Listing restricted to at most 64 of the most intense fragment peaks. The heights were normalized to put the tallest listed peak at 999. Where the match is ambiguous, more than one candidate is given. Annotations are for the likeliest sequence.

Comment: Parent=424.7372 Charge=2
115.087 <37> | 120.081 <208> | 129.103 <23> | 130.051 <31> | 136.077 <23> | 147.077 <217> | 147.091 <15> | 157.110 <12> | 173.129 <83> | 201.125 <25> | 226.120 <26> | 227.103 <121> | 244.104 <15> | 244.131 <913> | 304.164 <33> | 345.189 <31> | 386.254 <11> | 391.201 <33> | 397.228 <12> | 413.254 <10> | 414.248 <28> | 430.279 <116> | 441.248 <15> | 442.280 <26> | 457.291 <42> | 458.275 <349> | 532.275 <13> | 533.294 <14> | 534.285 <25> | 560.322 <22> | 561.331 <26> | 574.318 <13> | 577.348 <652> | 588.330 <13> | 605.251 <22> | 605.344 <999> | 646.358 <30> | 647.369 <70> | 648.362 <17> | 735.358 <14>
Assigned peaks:
120.081: immonium F
130.051: y1-NH3
147.077: y1
226.120: y2-H2O
227.103: y2-NH3
244.131: y2
345.189: b3
391.201: y3
430.279: a4
441.248: b4-NH3
458.275: b4
577.348: a5
605.344: b5
Candidate: RSTIFPQ (moderate, 80%); alternatively RTSIFPQ (very weak, 10%)
Neutral mass: 847.460 Da

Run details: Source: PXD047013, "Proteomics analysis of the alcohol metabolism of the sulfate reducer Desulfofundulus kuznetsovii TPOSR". The sample derives from Desulfofundulus sp. TPOSR. Sample conditions: strain: TPOSR (DSM 110707); genome: GCF_011393055.1; material: cells; treatment: methanol (20 mM) as electron donor; time: mid-exponential phase. Cleaved with trypsin. Acquisition details: instrument Orbitrap Exploris 480, fragmentation HCD.